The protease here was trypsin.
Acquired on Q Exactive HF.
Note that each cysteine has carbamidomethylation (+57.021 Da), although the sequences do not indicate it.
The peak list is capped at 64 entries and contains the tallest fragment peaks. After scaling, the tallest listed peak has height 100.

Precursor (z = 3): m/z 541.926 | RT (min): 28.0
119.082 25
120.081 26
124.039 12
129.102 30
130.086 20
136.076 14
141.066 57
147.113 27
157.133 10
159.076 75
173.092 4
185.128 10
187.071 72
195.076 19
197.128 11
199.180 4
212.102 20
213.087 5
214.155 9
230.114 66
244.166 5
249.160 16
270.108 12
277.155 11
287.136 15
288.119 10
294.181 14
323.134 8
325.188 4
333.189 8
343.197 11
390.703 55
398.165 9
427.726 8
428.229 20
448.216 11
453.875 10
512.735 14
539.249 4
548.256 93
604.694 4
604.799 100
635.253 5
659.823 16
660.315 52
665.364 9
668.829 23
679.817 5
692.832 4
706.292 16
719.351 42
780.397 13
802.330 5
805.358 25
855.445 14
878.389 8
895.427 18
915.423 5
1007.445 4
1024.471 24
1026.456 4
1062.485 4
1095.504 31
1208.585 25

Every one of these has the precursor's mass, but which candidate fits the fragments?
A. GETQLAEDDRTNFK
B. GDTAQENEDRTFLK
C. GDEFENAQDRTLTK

It's A: GETQLAEDDRTNFK. b and y ion matches: 17 for A, 1 for B and 1 for C.

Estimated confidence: secure
Marked peaks: y10(2+) at 604.799, y9(2+) at 548.256, a2 at 159.076, b2 at 187.071, internal-TQ at 230.114, y6(2+) at 390.703, y11-NH3(2+) at 660.315, y12(2+) at 719.351, y9 at 1095.504, y1-H2O at 129.102, y1 at 147.113, imm. F at 120.081, y10 at 1208.585, y8 at 1024.471, y11(2+) at 668.829, y1-NH3 at 130.086, internal-TQ-H2O at 212.102, y7 at 895.427, y11-H2O(2+) at 659.823, y2 at 294.181, y8(2+) at 512.735, y6 at 780.397, b3-H2O at 270.108, internal-TQL at 343.197, y7(2+) at 448.216, y2-NH3 at 277.155, internal-LA-CO at 157.133, internal-LA at 185.128, b3 at 288.119, b4-H2O at 398.165, y5(2+) at 333.189, y9-H2O(2+) at 539.249, y8-NH3 at 1007.445, internal-TQL-H2O at 325.188